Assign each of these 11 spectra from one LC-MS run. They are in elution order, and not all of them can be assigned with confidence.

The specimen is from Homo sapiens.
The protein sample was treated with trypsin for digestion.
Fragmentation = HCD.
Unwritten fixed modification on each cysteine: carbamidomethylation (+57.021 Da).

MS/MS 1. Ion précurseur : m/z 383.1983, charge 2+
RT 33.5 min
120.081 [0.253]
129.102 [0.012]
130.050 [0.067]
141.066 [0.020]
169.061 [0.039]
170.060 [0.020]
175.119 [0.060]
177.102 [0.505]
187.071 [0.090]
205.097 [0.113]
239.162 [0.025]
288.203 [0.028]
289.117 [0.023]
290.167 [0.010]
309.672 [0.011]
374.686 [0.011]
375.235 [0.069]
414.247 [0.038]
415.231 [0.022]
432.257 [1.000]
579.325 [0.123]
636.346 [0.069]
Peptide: Q[Deamidated]GFGSIR
Confidence in the match: 0.99
Fragment matches: y4 = 432.257; internal GF-CO = 177.102; imm(F) = 120.081; y5 = 579.325; internal GF = 205.097; b2 = 187.071; y3 = 375.235; y6 = 636.346; y1 = 175.119; b2-H2O = 169.061; y4-H2O = 414.247; y2 = 288.203; y4-NH3 = 415.231; y6-H2O 2+ = 309.672; precursor-NH3 2+ = 374.686; y5 2+ = 290.167

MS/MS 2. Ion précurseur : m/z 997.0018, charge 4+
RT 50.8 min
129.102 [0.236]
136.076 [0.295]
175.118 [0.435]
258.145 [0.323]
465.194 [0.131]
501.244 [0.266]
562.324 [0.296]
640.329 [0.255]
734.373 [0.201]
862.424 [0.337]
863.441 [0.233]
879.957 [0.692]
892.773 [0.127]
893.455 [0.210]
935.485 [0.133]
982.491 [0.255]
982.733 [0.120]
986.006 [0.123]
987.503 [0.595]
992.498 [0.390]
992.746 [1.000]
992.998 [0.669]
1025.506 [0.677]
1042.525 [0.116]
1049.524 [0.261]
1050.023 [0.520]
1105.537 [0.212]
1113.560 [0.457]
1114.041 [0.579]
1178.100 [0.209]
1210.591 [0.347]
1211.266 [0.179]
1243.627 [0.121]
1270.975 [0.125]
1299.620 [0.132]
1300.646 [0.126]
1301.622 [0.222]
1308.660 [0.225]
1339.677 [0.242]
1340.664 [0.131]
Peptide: SGLVSFYRDWKQYKQGFGSIRGDFWLGNEHIHR with an M+1 precursor
Confidence in the match: 0.85
Fragment matches: precursor-NH3 4+ M+1 = 992.746; b14 2+ = 879.957; b9 = 1025.506; precursor-NH3 4+ M+2 = 992.998; y18 2+ M+1 = 1050.023; y19 2+ = 1113.560; y1 = 175.118; precursor-NH3 4+ = 992.498; y7 = 862.424; b3 = 258.145; y4 = 562.324; imm(Y) = 136.076; y18 2+ = 1049.524; b11 = 1339.677; y10 = 1308.660; b8-NH3 = 893.455; b12 2+ = 734.373; b15-NH3 2+ = 935.485; b23 3+ = 892.773; b21-H2O 2+ = 1243.627

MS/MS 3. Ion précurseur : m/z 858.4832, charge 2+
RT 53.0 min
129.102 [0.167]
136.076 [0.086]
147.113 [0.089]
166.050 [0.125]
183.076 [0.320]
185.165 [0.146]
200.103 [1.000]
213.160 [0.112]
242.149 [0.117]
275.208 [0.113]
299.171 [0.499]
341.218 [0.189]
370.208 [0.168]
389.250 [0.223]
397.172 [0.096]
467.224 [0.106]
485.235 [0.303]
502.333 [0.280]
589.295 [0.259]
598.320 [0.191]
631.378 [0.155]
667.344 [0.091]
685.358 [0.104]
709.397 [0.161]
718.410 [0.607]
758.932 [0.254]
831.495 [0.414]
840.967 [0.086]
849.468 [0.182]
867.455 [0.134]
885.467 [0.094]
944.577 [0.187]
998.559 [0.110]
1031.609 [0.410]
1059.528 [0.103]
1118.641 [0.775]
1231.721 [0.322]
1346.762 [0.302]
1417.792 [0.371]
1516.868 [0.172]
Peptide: AQVAN[Deamidated]LSSLLSELNKK
Confidence in the match: 0.99
Fragment matches: b2 = 200.103; y10 = 1118.641; y6 = 718.410; b3 = 299.171; y7 = 831.495; y9 = 1031.609; y13 = 1417.792; y11 = 1231.721; b2-NH3 = 183.076; b5 = 485.235; y12 = 1346.762; y4 = 502.333; y14 2+ = 758.932; y3 = 389.250; b6 = 598.320; y8 = 944.577; precursor-H2O 2+ = 849.468; y14 = 1516.868; b4 = 370.208; y1-H2O = 129.102; y13 2+ = 709.397; y5 = 631.378; b9-H2O = 867.455; y2 = 275.208; b10 = 998.559; b5-H2O = 467.224; b9 = 885.467; b7-H2O = 667.344; y1 = 147.113

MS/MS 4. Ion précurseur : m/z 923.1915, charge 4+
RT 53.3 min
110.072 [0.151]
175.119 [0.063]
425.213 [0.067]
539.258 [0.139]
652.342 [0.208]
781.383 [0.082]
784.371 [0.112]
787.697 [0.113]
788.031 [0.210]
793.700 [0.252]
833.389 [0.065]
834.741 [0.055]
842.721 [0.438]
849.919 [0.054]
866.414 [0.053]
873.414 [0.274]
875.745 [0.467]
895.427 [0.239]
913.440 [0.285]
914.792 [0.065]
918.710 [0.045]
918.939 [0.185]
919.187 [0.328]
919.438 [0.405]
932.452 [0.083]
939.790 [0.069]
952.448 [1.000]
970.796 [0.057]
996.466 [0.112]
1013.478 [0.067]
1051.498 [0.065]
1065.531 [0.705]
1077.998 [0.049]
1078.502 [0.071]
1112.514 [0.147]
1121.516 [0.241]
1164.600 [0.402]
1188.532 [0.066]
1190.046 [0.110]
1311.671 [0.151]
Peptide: LRVEMEDWEGNLRYAEYSHFVLGNELNSYR
Confidence in the match: 0.99
Fragment matches: y8 = 952.448; y9 = 1065.531; b21 3+ = 875.745; b20 3+ = 842.721; precursor-NH3 4+ M+2 = 919.438; y10 = 1164.600; precursor-NH3 4+ M+1 = 919.187; b22 3+ = 913.440; b7 = 873.414; b19 3+ = 793.700; b18 2+ = 1121.516; y7 = 895.427; y5 = 652.342; precursor-NH3 4+ = 918.939; imm(H) = 110.072; y11 = 1311.671; b18-H2O 2+ = 1112.514; y4 = 539.258; b16 2+ = 996.466; b19 2+ = 1190.046; b23 3+ = 932.452; y6 = 781.383; b17 2+ M+1 = 1078.502; y23 3+ = 939.790; y3 = 425.213; b25 3+ = 1013.478; b9 = 1188.532; y1 = 175.119; y21 3+ = 834.741; y14 2+ = 849.919; b17 2+ = 1077.998

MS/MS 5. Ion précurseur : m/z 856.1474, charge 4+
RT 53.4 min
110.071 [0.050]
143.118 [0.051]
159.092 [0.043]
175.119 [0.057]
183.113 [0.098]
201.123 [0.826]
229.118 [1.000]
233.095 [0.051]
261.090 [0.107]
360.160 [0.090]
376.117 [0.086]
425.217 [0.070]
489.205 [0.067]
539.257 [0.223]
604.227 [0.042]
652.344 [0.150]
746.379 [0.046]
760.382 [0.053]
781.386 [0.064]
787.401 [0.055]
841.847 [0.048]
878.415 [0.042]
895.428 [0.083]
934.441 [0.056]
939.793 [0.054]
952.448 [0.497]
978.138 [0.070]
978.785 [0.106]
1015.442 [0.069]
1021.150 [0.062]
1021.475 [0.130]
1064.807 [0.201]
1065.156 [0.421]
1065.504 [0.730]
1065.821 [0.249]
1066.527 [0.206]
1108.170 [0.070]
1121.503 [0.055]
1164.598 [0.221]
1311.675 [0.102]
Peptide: VEMEDWEGNLRYAEYSHFVLGNELNSYR with an M+1 precursor
Confidence in the match: 0.90
Fragment matches: b2 = 229.118; a2 = 201.123; y8 = 952.448; y4 = 539.257; y10 = 1164.598; y26 3+ = 1064.807; y5 = 652.344; internal EM = 261.090; y11 = 1311.675; b3 = 360.160; internal MED = 376.117; y7 = 895.428; y3 = 425.217; y24 3+ = 978.138; b4 = 489.205; y6 = 781.386; y25 3+ = 1021.150; y1 = 175.119; y8-H2O = 934.441; y23 3+ = 939.793; internal EM-CO = 233.095; imm(H) = 110.071; imm(W) = 159.092; b5 = 604.227; y7-NH3 = 878.415

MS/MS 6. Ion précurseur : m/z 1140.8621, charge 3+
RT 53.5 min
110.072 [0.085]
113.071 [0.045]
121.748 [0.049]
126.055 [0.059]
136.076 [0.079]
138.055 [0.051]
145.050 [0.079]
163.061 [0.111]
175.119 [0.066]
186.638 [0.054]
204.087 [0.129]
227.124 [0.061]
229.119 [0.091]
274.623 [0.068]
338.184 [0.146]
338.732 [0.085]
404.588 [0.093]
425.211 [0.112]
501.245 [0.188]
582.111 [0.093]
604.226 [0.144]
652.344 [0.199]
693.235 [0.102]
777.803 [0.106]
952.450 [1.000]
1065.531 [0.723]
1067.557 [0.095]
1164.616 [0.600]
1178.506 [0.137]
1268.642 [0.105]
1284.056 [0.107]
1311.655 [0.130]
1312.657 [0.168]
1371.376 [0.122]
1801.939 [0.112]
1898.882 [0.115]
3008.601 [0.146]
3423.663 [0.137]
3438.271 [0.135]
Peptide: VEMEDWEGNLRYAEYSHFVLGNELNSYR
Confidence in the match: 0.90
Fragment matches: y8 = 952.450; y9 = 1065.531; y10 = 1164.616; y5 = 652.344; y11 M+1 = 1312.657; y2 = 338.184; b5 = 604.226; b19 2+ = 1178.506; y11 = 1311.655; y16 = 1898.882; y3 = 425.211; b2 = 229.119; imm(H) = 110.072; imm(Y) = 136.076; y1 = 175.119

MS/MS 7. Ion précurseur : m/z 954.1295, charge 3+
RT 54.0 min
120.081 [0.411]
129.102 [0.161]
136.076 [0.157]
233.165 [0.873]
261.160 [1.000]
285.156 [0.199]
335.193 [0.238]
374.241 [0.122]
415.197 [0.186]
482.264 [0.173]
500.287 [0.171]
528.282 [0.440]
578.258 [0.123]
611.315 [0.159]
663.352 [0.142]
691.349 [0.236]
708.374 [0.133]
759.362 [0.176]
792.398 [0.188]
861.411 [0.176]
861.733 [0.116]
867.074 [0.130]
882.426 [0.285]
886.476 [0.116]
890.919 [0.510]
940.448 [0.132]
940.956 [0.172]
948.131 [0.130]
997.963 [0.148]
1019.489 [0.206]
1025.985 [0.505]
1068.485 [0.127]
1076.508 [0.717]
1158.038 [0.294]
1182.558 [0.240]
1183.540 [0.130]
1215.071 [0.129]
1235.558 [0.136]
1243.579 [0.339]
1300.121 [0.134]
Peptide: LFLGNYTGNVGNDALQYHNNTAFSTK with an M+1 precursor
Confidence in the match: 0.90
Fragment matches: b2 = 261.160; a2 = 233.165; y20 2+ = 1076.508; y16 2+ = 890.919; y19 2+ = 1025.985; b5-NH3 = 528.282; imm(F) = 120.081; y23 2+ = 1243.579; y21 2+ = 1158.038; y8 = 882.426; y10 = 1182.558; y3 = 335.193; b6-NH3 = 691.349; y9 = 1019.489; internal LGN = 285.156; b7-NH3 = 792.398; y4 = 482.264; y17 2+ M+1 = 940.956; y1-H2O = 129.102; imm(Y) = 136.076; y24 2+ = 1300.121; b6 = 708.374; y17 2+ = 940.448; precursor-NH3 3+ = 948.131; y24 3+ = 867.074; y22 2+ = 1215.071; b3 = 374.241

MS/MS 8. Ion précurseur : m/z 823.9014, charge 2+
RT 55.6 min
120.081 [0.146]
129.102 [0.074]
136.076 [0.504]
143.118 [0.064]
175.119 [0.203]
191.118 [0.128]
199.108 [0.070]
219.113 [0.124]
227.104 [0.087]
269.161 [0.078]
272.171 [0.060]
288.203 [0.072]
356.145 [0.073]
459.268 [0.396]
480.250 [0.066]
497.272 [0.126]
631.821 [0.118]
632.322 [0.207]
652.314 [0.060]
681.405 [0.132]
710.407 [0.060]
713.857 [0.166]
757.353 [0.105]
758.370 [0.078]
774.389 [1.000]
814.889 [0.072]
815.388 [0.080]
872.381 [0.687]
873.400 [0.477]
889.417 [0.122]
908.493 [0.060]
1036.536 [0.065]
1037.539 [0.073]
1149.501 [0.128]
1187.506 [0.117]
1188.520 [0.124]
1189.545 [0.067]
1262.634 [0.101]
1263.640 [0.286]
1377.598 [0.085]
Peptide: LRVEMEDWEGNLR
Confidence in the match: 0.99
Fragment matches: y6 = 774.389; y7-NH3 = 872.381; y4 = 459.268; y1 = 175.119; y9 = 1149.501; y7 = 889.417; y11 = 1377.598; precursor-NH3 2+ = 815.388; precursor-H2O 2+ = 814.889; y2 = 288.203

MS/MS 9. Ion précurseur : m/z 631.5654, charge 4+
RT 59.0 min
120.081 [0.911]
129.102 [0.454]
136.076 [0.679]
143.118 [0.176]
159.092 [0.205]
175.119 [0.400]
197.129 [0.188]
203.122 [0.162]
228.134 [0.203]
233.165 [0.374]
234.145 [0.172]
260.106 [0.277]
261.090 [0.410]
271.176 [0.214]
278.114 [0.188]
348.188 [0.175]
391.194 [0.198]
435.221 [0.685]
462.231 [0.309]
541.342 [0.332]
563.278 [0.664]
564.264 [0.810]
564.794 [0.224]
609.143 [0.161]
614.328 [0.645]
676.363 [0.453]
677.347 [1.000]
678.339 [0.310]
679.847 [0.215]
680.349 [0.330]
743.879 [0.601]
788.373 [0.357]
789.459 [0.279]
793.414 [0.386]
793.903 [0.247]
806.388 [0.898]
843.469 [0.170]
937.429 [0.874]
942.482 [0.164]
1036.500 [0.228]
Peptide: KQERDWVSVVMQVMELESNSK with an M+1 precursor
Confidence in the match: 0.90
Fragment matches: y6 = 677.347; b2-H2O 2+ = 120.081; y7 = 806.388; y8 = 937.429; y5 = 564.264; y4 = 435.221; b10 2+ = 614.328; b12 2+ = 743.879; y1-H2O = 129.102; internal ME = 261.090; b13 2+ = 793.414; y7-H2O = 788.373; b11 2+ M+1 = 680.349; internal MQ = 260.106; y9 = 1036.500; b9 2+ = 564.794; b11 2+ = 679.847; imm(W) = 159.092; internal QV = 228.134; y3 = 348.188; y2 = 234.145; b7 = 942.482

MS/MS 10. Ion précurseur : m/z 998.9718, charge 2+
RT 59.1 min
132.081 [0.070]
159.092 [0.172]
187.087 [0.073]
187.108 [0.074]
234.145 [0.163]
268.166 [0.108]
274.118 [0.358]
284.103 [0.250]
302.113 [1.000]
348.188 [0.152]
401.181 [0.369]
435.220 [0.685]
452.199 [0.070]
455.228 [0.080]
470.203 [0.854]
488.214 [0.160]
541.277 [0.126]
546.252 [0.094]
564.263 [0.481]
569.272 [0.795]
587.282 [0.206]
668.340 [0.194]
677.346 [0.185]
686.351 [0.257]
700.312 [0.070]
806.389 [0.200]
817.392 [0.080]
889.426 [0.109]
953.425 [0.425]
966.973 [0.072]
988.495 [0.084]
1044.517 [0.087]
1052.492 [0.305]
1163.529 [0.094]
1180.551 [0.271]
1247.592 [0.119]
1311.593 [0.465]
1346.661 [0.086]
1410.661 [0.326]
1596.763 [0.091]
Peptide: DWVSVVMQVM[Oxidation]ELESNSK
Confidence in the match: 0.99
Fragment matches: b2 = 302.113; b4-H2O = 470.203; b5-H2O = 569.272; y4 = 435.220; y5 = 564.263; y11 = 1311.593; y8 = 953.425; b3 = 401.181; a2 = 274.118; y12 = 1410.661; y9 = 1052.492; y10 = 1180.551; b6 = 686.351; b2-H2O = 284.103; b5 = 587.282; y7 = 806.389; b6-H2O = 668.340; y6 = 677.346; imm(W) = 159.092; y2 = 234.145; b4 = 488.214; y3 = 348.188; y11-CH4SO = 1247.592; y8-CH4SO = 889.426; y5-H2O = 546.252; y10-NH3 = 1163.529; y14 = 1596.763; b9 = 1044.517; y12-CH4SO = 1346.661; y9-CH4SO = 988.495; b7 = 817.392; internal VS = 187.108; precursor-CH4SO 2+ = 966.973

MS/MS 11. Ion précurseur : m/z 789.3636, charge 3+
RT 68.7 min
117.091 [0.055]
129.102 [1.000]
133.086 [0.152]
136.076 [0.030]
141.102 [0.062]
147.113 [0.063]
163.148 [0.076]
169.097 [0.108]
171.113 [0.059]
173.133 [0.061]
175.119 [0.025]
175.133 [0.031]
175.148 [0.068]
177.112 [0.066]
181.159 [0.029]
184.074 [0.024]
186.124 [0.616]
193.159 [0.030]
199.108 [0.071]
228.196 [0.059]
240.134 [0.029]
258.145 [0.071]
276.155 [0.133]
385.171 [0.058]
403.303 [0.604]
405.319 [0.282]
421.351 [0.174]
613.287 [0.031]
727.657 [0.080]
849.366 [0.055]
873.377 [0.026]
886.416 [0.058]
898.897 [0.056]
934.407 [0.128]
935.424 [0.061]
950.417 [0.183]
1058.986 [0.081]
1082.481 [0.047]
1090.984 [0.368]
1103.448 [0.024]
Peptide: GKPTGEVEEMTEKPEM[Oxidation]TAEEK
Confidence in the match: 0.70
Close rivals: GKPTGEVEEM[Oxidation]TEKPEMTAEEK (0.20)
The fragments leave the site open.
Fragment matches (best match): y1-H2O = 129.102; b2 = 186.124; y19 2+ = 1090.984; y8 = 950.417; b3-H2O 2+ = 133.086; y2 = 276.155; b2-NH3 = 169.097; y19-CH4SO 2+ = 1058.986; y19 3+ = 727.657; y2-H2O = 258.145; y1 = 147.113; internal PTGE = 385.171; y8-CH4SO = 886.416; y15 2+ = 898.897; y14 2+ = 849.366; internal PTGEVE = 613.287